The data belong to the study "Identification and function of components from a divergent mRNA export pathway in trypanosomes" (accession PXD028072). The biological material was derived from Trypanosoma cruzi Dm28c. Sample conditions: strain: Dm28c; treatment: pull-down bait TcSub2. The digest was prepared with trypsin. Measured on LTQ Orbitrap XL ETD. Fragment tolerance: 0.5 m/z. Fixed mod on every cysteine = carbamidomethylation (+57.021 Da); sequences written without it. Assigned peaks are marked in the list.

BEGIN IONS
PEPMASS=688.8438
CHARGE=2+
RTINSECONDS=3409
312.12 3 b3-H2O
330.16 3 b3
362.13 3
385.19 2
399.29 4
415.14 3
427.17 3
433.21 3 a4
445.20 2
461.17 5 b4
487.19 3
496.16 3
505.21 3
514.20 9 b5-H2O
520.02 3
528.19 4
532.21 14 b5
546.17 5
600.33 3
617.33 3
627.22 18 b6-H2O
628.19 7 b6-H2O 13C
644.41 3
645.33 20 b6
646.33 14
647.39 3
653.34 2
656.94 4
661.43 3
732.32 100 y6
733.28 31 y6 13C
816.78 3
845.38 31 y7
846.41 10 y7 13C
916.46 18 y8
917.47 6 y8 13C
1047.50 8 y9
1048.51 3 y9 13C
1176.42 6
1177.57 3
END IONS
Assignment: VTEMAIPDMLEK
Certainty: 99%
Lower-ranked matches: none
Molecular formula: C59H101N13O20S2; Theoretical neutral mass: 1375.6727 Da; Mass error: +0.2 ppm; Backbone bonds with an ion: 4 of 11; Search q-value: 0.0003; Species: Trypanosoma cruzi; Precursor neutral mass: 1375.673 Da; Order not shown by the fragments: V1-E3, P7-K12